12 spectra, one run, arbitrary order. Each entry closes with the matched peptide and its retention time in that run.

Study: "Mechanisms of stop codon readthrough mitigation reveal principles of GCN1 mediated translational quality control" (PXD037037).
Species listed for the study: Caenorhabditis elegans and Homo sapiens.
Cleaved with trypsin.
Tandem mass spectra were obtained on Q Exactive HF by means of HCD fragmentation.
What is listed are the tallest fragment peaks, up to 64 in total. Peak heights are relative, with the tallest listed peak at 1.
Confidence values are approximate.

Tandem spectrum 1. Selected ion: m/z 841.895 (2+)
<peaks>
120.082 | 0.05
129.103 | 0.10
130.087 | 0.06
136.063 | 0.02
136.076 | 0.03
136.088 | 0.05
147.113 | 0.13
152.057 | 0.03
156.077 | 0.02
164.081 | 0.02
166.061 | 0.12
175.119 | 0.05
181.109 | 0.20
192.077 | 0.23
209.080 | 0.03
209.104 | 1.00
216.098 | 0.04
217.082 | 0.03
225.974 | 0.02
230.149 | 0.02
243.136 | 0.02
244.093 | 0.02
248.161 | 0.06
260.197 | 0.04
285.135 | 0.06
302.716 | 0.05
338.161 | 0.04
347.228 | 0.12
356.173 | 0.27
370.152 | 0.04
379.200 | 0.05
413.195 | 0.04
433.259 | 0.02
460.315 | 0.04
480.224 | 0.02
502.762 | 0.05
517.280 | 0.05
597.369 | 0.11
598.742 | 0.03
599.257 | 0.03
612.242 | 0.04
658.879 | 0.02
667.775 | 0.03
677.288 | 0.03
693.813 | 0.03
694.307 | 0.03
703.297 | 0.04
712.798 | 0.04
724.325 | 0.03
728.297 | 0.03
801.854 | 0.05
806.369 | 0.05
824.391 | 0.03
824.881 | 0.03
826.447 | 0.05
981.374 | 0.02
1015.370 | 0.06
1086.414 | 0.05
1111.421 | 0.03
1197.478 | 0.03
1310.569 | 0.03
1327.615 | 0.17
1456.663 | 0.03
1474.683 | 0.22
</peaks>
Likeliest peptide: AHFGGEEEGGDHLSIK [0.99]
Labelled peaks:
- 120.08: Imm-F
- 129.10: y1-H2O
- 130.09: y1-NH3
- 147.11: y1
- 181.11: a2
- 209.10: b2
- 244.09: int GGE
- 260.20: y2
- 285.14: int HF
- 338.16: b3-H2O
- 347.23: y3
- 356.17: b3
- 413.20: b4
- 460.32: y4
- 597.37: y5
- 599.26: b6
- 612.24: b12(2+)
- 703.30: b14-H2O(2+)
- 728.30: b7
- 806.37: y15(2+)
- 826.45: y8
- 1086.41: b11
- 1327.62: y13
- 1456.66: y14-H2O
- 1474.68: y14
Elution time: 51.8 minutes

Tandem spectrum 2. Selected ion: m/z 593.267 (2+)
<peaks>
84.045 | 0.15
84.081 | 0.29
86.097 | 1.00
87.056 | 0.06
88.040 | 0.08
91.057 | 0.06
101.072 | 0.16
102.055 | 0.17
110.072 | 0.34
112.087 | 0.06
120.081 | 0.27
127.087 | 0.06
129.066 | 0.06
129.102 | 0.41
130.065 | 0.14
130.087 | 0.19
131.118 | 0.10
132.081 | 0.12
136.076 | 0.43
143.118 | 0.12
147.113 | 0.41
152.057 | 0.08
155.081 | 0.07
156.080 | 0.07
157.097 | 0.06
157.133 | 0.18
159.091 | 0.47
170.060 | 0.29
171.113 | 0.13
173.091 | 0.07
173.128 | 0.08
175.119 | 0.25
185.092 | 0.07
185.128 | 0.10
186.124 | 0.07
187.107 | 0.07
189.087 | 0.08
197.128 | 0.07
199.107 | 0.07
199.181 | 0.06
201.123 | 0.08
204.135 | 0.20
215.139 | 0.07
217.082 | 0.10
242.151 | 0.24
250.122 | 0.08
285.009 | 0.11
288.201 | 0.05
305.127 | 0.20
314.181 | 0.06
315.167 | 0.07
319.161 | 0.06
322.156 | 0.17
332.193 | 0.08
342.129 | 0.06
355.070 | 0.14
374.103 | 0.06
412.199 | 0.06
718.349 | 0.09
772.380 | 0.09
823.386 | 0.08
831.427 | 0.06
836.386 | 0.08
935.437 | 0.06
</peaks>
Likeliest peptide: WYEDM(+15.99)LQGK [0.99]
Labelled peaks:
- 84.05: Imm-E-H2O
- 84.08: Imm-K-NH3
- 86.10: Imm-L/I
- 88.04: Imm-D
- 101.07: Imm-Q
- 102.06: Imm-E
- 129.10: y1-H2O
- 130.09: y1-NH3
- 136.08: Imm-Y
- 147.11: y1
- 159.09: Imm-W
- 186.12: y2-H2O
- 187.11: y2-NH3
- 204.14: y2
- 314.18: y3-H2O
- 315.17: y3-NH3
- 322.16: a2
- 332.19: y3
- 772.38: y7-CH4SO
- 836.39: y7
Elution time: 65.6 minutes

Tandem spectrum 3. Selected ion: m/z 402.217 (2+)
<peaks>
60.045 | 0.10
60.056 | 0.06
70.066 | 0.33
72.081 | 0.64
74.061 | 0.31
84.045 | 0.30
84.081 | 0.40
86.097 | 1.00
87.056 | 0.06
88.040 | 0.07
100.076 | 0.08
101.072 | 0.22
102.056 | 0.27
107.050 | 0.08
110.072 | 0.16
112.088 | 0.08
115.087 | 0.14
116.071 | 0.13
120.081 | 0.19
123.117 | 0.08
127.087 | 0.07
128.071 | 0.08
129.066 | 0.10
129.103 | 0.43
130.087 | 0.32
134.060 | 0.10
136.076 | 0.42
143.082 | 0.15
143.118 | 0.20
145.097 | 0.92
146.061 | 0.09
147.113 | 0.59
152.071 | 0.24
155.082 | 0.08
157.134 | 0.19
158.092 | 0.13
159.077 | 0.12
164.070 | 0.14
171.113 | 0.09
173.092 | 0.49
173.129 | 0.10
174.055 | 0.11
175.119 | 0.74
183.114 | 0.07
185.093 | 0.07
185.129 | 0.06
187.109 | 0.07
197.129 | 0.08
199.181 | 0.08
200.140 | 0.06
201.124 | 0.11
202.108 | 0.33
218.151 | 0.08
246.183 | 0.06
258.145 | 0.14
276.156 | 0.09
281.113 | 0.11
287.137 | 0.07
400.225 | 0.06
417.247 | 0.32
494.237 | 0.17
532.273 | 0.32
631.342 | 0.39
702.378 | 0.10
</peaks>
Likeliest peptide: TAVDIER [0.99]
Labelled peaks:
- 72.08: Imm-V
- 74.06: a1
- 84.05: Imm-E-H2O
- 86.10: Imm-L/I
- 88.04: Imm-D
- 102.06: Imm-E
- 112.09: Imm-R-NH3
- 143.12: int AV-CO
- 145.10: a2
- 155.08: b2-H2O
- 158.09: y1-NH3
- 171.11: int AV
- 173.09: b2
- 175.12: y1
- 287.14: y2-NH3
- 417.25: y3
- 532.27: y4
- 631.34: y5
- 702.38: y6
Elution time: 34.3 minutes

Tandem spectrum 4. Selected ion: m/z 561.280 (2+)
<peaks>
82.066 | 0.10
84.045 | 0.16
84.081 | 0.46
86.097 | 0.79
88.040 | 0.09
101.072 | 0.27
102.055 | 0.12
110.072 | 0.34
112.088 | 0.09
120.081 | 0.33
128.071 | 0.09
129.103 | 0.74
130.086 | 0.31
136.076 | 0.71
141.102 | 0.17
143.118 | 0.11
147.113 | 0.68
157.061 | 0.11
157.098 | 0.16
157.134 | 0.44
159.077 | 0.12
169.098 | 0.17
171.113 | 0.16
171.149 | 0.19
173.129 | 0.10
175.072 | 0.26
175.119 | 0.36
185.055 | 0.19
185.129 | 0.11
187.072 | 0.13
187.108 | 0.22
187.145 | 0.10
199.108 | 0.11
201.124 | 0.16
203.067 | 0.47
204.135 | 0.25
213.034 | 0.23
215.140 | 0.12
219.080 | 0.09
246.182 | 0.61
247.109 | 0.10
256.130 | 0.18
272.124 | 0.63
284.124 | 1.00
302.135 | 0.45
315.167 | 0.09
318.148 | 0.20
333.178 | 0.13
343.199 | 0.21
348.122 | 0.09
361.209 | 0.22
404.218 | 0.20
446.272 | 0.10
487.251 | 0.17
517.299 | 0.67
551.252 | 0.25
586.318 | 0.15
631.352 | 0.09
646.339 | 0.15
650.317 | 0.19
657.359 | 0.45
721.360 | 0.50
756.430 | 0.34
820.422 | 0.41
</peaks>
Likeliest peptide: DSVVAVM(+15.99)AEGK [0.99]
Labelled peaks:
- 84.05: Imm-E-H2O
- 84.08: Imm-K-NH3
- 88.04: a1
- 102.06: Imm-E
- 129.10: y1-H2O
- 130.09: y1-NH3
- 147.11: y1
- 175.07: a2
- 185.06: b2-H2O
- 187.11: y2-NH3
- 203.07: b2
- 204.14: y2
- 284.12: b3-H2O
- 302.14: b3
- 315.17: y3-H2O
- 318.15: int AVM(+15.99)
- 333.18: y3
- 348.12: int M(+15.99)AE
- 404.22: y4
- 487.25: y5-CH4SO
- 551.25: y5
- 586.32: y6-CH4SO
- 650.32: y6
- 657.36: y7-CH4SO
- 721.36: y7
- 756.43: y8-CH4SO
- 820.42: y8
Elution time: 47.4 minutes

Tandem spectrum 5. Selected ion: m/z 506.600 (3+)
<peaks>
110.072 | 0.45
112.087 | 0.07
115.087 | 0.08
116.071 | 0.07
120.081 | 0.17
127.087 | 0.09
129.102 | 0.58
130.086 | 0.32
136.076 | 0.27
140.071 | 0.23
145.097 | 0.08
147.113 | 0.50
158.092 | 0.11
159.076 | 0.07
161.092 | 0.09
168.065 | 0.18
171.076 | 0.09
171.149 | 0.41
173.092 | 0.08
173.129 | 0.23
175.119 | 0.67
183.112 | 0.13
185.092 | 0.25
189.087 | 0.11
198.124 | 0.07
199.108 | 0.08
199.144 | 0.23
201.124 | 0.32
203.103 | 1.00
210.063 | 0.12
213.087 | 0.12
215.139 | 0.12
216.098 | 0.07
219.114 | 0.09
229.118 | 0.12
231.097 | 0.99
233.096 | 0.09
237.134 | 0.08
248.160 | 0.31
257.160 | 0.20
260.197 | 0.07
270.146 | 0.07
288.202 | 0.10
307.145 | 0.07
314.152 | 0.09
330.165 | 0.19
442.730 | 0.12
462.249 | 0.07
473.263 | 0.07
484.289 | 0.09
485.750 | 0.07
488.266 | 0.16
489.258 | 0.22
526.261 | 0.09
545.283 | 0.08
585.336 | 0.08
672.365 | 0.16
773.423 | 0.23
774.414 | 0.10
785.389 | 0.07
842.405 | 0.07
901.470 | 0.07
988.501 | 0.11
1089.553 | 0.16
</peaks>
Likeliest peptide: TEVVTSQTSTHVTK [0.99]
Labelled peaks:
- 110.07: Imm-H
- 116.07: y2-NH3(2+)
- 129.10: y1-H2O
- 130.09: y1-NH3
- 147.11: y1
- 161.09: int TS-CO
- 171.08: int TS-H2O
- 171.15: int VV-CO
- 173.13: int VT-CO
- 183.11: int VT-H2O
- 189.09: int TS
- 199.14: int VV
- 201.12: int VT
- 203.10: a2
- 213.09: b2-H2O
- 216.10: int SQ
- 229.12: int EV
- 231.10: b2
- 237.13: int HV
- 248.16: y2
- 330.17: b3
- 442.73: y8-NH3(2+)
- 484.29: y4
- 485.75: y9-H2O(2+)
- 545.28: y10(2+)
- 585.34: y5
- 672.37: y6
- 773.42: y7
- 901.47: y8
- 988.50: y9
- 1089.55: y10
Elution time: 30.9 minutes

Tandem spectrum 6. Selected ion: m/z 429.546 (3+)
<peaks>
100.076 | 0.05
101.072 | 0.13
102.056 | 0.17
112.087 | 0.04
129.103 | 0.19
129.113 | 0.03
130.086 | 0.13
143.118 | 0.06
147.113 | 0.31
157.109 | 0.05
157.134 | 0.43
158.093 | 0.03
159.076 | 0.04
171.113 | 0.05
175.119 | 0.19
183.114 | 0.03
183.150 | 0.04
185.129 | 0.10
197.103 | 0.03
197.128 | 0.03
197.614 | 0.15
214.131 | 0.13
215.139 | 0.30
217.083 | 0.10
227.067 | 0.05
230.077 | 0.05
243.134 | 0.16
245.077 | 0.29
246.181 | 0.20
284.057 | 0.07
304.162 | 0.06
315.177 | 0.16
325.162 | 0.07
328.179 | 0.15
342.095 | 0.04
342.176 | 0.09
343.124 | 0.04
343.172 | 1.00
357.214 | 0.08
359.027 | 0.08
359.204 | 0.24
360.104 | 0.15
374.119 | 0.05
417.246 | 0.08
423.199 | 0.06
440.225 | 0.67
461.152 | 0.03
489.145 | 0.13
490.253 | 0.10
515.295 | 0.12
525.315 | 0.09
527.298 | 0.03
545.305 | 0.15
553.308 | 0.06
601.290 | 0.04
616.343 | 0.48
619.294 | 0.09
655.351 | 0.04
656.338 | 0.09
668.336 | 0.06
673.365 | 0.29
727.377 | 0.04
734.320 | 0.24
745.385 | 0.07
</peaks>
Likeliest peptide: RGEPLDEDEVK [0.99]
Labelled peaks:
- 102.06: Imm-E
- 112.09: Imm-R-NH3
- 129.10: y1-H2O
- 129.11: a1
- 130.09: y1-NH3
- 147.11: y1
- 197.10: b2-NH3
- 214.13: b2
- 246.18: y2
- 315.18: a3
- 325.16: b3-H2O
- 342.10: int DED-H2O
- 343.17: b3
- 357.21: y3-H2O
- 360.10: int DED
- 374.12: int EDE
- 423.20: b4-NH3
- 440.23: b4
- 489.15: int DEDE
- 490.25: y4
- 525.32: a5
- 553.31: b5
- 619.29: y5
- 668.34: b6
- 734.32: y6
Elution time: 36.4 minutes

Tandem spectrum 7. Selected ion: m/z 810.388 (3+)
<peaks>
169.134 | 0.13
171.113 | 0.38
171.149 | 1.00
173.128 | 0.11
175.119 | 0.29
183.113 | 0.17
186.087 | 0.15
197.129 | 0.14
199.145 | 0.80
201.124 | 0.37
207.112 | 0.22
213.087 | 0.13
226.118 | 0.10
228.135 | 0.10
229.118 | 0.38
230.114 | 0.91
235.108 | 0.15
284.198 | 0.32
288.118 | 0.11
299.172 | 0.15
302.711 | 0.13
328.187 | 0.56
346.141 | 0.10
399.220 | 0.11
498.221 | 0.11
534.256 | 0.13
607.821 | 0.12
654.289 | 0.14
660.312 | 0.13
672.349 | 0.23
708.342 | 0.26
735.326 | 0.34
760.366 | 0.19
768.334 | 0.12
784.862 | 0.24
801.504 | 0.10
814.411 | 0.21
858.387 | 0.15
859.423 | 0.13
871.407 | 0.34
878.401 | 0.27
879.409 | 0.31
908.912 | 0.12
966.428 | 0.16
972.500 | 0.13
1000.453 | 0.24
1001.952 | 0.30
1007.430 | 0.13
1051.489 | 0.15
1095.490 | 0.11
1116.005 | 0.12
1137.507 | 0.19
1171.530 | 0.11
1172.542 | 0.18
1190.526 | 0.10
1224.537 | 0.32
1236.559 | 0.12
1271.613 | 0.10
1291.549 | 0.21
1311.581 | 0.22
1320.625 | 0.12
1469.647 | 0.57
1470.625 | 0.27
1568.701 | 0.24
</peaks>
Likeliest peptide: VVEVADTFVGTSSHEYGNFTNR [0.99]
Labelled peaks:
- 171.11: int VA
- 171.15: a2
- 175.12: y1
- 199.15: b2
- 201.12: int VE-CO
- 229.12: int VE
- 288.12: int ADT
- 328.19: b3
- 708.34: y6
- 735.33: y13(2+)
- 784.86: y14(2+)
- 858.39: y15(2+)
- 871.41: y7
- 908.91: y16(2+)
- 966.43: y17(2+)
- 1000.45: y8
- 1001.95: y18(2+)
- 1051.49: y19(2+)
- 1116.01: y20(2+)
- 1137.51: y9
- 1224.54: y10
- 1311.58: y11
- 1469.65: y13
- 1568.70: y14
Elution time: 113.4 minutes

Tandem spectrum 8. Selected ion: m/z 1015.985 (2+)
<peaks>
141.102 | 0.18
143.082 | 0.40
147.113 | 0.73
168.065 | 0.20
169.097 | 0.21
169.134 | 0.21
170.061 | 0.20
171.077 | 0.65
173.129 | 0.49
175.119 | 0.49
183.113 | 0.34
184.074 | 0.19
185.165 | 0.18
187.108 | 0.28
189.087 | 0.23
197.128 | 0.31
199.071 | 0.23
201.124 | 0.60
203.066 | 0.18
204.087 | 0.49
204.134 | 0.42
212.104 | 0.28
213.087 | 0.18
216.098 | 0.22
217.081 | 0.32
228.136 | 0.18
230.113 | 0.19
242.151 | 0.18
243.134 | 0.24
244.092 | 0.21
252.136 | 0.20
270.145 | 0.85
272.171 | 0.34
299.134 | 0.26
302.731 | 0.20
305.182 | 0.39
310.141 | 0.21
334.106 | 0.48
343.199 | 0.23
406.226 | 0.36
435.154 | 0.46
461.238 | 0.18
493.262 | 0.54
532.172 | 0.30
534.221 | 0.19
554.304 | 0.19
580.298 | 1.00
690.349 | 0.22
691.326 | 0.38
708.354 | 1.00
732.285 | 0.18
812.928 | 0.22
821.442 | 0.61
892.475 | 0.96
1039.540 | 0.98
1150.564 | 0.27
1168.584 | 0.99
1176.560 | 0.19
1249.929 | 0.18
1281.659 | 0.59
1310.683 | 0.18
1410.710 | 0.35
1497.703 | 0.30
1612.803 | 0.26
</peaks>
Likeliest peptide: VTSMDSELEFAIQSSTTGK [0.99]
Labelled peaks:
- 147.11: y1
- 171.08: int TS-H2O
- 173.13: a2
- 183.11: b2-H2O
- 187.11: y2-NH3
- 189.09: int TS
- 199.07: int SE-H2O
- 201.12: b2
- 203.07: int DS
- 204.13: y2
- 216.10: int QS
- 217.08: int SE
- 242.15: int IQ
- 243.13: int EL
- 270.15: b3-H2O
- 305.18: y3
- 334.11: int SMD
- 406.23: y4
- 435.15: int TSMD
- 461.24: int LEFA
- 493.26: y5
- 534.22: b5
- 580.30: y6
- 690.35: y7-H2O
- 691.33: y7-NH3
- 708.35: y7
- 732.29: b7-H2O
- 821.44: y8
- 892.48: y9
- 1039.54: y10
- 1150.56: y11-H2O
- 1168.58: y11
- 1281.66: y12
- 1410.71: y13
Elution time: 139.3 minutes

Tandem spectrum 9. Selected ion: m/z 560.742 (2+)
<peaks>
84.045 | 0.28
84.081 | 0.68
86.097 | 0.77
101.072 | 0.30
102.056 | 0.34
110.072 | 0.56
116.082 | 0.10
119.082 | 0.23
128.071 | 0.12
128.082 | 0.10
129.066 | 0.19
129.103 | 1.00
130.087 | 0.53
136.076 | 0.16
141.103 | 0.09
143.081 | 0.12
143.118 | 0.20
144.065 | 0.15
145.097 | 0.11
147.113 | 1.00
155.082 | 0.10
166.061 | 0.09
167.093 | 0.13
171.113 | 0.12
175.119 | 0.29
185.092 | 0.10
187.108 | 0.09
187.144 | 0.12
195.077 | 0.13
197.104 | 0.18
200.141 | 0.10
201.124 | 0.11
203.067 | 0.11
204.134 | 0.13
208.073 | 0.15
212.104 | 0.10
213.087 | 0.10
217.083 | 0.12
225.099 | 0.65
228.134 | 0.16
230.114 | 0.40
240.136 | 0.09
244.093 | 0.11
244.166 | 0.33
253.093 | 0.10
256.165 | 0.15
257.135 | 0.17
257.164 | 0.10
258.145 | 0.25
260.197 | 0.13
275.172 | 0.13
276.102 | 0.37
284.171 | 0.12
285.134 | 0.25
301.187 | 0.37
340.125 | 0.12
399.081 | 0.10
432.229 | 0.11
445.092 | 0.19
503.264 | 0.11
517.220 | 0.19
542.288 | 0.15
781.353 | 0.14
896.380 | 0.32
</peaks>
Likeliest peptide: SHDYDAMGPK [0.99]
Labelled peaks:
- 84.08: Imm-K-NH3
- 110.07: Imm-H
- 129.10: y1-H2O
- 130.09: y1-NH3
- 136.08: Imm-Y
- 147.11: y1
- 197.10: a2
- 225.10: b2
- 244.17: y2
- 301.19: y3
- 340.13: b3
- 432.23: y4
- 503.26: y5
- 517.22: y9(2+)
- 781.35: y7
- 896.38: y8
Elution time: 26.2 minutes

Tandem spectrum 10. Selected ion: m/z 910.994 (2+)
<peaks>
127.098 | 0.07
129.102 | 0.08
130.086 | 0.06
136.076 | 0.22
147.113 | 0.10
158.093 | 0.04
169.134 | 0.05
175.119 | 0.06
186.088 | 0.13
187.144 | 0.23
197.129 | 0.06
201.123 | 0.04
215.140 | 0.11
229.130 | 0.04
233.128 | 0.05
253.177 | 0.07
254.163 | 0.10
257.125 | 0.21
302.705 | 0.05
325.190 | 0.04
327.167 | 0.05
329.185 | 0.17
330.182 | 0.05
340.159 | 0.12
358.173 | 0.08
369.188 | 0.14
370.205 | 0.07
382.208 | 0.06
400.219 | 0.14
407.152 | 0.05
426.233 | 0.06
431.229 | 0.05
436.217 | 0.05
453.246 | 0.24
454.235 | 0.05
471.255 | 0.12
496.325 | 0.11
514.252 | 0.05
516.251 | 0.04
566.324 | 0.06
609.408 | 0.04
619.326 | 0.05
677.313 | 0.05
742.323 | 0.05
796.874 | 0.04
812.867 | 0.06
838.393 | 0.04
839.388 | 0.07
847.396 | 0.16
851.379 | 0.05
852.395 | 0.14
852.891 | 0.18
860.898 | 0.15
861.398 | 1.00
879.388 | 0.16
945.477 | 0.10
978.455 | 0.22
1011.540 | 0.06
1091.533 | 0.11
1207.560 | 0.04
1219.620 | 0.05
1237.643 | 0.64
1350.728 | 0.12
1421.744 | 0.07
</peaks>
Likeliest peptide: TINAALPEGESELHVLK [0.99]
Labelled peaks:
- 129.10: y1-H2O
- 130.09: y1-NH3
- 147.11: y1
- 187.14: a2
- 197.13: b2-H2O
- 215.14: b2
- 257.13: int NAA
- 329.19: b3
- 382.21: b4-H2O
- 400.22: b4
- 453.25: b5-H2O
- 454.24: b5-NH3
- 471.26: b5
- 496.33: y4
- 566.32: b6-H2O
- 609.41: y5
- 619.33: y11(2+)
- 1011.54: y9
- 1219.62: y11-H2O
- 1237.64: y11
- 1350.73: y12
Elution time: 109.9 minutes

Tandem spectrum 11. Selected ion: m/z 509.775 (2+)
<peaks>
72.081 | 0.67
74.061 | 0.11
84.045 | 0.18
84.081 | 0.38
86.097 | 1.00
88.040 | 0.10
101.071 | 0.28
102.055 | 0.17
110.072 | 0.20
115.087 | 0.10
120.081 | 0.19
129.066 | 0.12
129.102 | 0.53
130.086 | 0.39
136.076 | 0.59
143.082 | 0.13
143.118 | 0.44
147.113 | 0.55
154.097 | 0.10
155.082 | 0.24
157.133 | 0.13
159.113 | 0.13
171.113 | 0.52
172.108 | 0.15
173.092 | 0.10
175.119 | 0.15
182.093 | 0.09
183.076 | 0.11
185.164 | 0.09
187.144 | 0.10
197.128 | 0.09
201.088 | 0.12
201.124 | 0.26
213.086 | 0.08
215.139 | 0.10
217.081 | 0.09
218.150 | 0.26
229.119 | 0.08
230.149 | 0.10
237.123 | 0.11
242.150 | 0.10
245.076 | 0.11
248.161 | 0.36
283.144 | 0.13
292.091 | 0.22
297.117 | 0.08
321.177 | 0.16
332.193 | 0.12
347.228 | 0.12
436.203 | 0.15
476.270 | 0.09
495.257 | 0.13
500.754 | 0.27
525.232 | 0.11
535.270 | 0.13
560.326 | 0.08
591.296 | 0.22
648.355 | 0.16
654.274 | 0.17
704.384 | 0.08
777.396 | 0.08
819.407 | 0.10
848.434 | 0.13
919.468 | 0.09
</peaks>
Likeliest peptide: VAAEIVDSSK [0.99]
Labelled peaks:
- 72.08: Imm-V
- 84.05: Imm-E-H2O
- 84.08: Imm-K-NH3
- 86.10: Imm-L/I
- 88.04: Imm-D
- 102.06: Imm-E
- 129.10: y1-H2O
- 130.09: y1-NH3
- 143.12: a2
- 147.11: y1
- 171.11: b2
- 242.15: b3
- 321.18: y3
- 436.20: y4
- 535.27: y5
- 648.36: y6
- 777.40: y7
- 848.43: y8
- 919.47: y9
Elution time: 41.9 minutes

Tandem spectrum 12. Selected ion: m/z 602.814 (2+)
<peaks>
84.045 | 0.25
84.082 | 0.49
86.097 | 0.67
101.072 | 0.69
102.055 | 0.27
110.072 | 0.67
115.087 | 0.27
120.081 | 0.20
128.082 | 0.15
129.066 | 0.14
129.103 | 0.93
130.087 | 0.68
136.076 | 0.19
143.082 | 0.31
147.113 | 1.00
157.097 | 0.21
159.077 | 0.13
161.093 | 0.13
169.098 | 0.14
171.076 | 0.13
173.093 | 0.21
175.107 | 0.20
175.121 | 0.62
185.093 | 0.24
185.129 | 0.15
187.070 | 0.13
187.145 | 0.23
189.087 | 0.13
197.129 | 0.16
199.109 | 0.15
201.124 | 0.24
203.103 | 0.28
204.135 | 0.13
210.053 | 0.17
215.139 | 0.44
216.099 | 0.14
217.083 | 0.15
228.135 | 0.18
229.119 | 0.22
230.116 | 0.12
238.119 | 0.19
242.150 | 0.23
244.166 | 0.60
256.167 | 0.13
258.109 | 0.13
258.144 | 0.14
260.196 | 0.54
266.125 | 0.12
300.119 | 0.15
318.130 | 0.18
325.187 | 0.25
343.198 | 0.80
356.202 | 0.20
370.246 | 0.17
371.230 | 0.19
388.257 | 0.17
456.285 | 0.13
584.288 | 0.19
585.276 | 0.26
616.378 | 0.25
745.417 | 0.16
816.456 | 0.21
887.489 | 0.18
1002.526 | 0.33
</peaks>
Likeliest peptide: TTDAAEIEARK [0.99]
Labelled peaks:
- 84.05: Imm-E-H2O
- 84.08: Imm-K-NH3
- 86.10: Imm-L/I
- 102.06: Imm-E
- 129.10: y1-H2O
- 130.09: y1-NH3
- 147.11: y1
- 175.11: a2
- 185.09: b2-H2O
- 203.10: b2
- 258.11: int DAA
- 300.12: b3-H2O
- 318.13: b3
- 616.38: y5
- 745.42: y6
- 816.46: y7
- 887.49: y8
- 1002.53: y9
Elution time: 26.9 minutes